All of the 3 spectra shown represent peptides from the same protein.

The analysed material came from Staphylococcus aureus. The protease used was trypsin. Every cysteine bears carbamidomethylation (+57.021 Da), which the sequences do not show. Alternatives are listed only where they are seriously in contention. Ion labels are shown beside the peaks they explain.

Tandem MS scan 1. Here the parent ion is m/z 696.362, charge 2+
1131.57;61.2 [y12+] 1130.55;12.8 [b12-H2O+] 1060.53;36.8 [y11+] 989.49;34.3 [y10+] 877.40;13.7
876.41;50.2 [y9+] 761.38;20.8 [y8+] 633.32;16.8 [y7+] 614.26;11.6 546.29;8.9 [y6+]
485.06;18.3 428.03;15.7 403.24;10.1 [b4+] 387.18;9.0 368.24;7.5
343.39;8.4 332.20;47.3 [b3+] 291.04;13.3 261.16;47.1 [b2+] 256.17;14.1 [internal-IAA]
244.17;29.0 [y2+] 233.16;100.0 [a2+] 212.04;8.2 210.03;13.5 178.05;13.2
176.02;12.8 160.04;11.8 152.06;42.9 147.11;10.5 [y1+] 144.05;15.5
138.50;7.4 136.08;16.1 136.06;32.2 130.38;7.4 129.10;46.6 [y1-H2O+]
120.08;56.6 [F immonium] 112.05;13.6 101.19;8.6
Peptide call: FIAALDQSGGSTPK (99%)

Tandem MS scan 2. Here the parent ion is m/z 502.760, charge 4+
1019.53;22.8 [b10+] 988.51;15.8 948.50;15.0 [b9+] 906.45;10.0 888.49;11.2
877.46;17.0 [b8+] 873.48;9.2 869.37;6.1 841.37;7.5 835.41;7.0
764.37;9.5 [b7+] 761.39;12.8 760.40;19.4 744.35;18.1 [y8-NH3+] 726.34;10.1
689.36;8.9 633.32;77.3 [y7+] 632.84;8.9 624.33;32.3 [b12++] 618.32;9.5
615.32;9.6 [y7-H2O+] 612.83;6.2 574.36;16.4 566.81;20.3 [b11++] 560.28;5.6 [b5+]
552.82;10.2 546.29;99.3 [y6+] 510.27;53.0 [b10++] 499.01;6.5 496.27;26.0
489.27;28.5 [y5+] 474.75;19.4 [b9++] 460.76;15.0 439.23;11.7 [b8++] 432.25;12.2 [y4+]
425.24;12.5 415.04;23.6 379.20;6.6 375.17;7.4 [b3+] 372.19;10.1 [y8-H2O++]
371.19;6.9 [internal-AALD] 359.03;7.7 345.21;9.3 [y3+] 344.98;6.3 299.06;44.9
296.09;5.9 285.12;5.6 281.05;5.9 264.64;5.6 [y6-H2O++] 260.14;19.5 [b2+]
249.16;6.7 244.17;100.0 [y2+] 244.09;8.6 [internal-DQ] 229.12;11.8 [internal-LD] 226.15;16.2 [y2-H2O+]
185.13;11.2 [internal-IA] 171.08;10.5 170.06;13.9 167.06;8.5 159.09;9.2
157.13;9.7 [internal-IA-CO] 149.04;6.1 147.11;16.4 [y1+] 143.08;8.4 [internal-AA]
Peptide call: MKN[+0.9840]GKGFIAALDQSGGSTPK (98%)

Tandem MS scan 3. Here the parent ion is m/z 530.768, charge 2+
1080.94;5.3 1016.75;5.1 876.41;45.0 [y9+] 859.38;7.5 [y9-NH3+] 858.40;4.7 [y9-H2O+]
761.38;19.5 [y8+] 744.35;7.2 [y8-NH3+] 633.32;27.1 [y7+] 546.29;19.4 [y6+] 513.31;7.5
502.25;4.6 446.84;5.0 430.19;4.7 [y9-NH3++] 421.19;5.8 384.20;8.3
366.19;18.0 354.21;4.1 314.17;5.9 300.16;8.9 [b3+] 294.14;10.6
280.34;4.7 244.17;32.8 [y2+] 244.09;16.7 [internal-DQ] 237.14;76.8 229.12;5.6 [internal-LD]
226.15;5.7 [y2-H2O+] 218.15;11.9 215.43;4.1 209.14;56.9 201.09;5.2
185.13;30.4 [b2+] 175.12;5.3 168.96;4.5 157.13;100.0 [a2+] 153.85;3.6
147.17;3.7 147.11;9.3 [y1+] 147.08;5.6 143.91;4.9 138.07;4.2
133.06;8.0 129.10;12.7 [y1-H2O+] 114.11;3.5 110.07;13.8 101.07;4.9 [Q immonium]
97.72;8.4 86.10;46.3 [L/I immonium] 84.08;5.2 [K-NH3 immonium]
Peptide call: ALDQSGGSTPK (99%)

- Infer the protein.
  Fructose-bisphosphate aldolase class 1 (fda, P67472).

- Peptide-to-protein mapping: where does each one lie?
  MKNGKGFIAALDQSGGSTPK (9-28), FIAALDQSGGSTPK (15-28), ALDQSGGSTPK (18-28).

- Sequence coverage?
  Coverage 7% (20/296 residues).